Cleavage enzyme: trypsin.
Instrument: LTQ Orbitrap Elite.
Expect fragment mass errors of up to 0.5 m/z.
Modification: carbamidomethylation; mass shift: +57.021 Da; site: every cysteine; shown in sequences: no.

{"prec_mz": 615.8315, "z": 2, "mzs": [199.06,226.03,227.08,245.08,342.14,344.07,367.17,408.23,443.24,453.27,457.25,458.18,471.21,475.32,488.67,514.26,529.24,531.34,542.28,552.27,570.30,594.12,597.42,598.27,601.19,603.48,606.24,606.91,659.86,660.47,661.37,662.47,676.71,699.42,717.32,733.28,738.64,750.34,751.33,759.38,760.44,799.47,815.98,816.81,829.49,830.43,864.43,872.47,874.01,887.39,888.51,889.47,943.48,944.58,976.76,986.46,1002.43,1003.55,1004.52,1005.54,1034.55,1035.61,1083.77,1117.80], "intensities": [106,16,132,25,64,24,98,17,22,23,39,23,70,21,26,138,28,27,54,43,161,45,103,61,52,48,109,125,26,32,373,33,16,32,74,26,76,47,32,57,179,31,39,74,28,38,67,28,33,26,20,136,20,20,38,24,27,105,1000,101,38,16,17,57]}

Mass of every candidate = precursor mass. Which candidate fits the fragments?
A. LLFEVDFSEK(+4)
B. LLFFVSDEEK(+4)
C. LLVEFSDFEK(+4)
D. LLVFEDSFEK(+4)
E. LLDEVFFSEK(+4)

LLDEVFFSEK(+4), candidate E.

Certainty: secure, 99%
Fragment assignments: {"367.17": "y_3", "514.26": "y_4", "661.37": "y_5", "760.44": "y_6", "889.47": "y_7", "1004.52": "y_8", "227.08": "b_2", "342.14": "b_3", "471.21": "b_4", "570.30": "b_5", "717.32": "b_6", "864.43": "b_7", "872.47": "y_7-17", "986.46": "y_8-18", "453.27": "b_4-18", "552.27": "b_5-18", "699.42": "b_6-18", "199.06": "a_2", "443.24": "a_4", "542.28": "a_5", "606.91": "prec-18^2", "662.47": "y_5 M+1", "1005.54": "y_8 M+1"}